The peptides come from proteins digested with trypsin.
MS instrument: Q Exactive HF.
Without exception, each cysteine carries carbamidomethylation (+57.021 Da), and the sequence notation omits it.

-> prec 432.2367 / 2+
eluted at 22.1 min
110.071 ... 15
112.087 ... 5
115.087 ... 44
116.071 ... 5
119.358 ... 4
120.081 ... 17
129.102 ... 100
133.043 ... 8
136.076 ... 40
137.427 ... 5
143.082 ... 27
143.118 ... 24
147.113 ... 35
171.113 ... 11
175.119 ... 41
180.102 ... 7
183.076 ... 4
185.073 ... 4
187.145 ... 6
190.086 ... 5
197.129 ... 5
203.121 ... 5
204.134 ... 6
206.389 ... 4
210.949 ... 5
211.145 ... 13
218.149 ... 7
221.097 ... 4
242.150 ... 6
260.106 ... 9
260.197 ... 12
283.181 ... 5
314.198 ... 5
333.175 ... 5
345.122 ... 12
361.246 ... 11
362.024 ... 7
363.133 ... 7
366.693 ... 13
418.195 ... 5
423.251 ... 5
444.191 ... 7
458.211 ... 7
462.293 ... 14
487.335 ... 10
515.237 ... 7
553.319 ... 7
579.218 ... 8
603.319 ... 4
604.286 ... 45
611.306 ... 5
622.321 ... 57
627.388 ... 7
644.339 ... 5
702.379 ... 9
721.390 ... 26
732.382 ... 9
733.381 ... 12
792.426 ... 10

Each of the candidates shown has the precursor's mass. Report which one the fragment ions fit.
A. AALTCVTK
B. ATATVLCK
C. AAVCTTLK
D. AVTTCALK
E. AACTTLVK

Answer: C

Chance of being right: 99%
Fragment ions: 147.11 y1 +K; 260.20 y2 +L; 361.25 y3 +T; 462.29 y4 +T; 622.32 y5 +C; 721.39 y6 +V; 792.43 y7 +A; 143.08 b2 +AA; 242.15 b3 +V; 604.29 b6 +CTT; 129.10 y1-H2O; 115.09 a2; 345.12 internal-CTT-H2O; 363.13 internal-CTT; 133.04 imm(C(cam))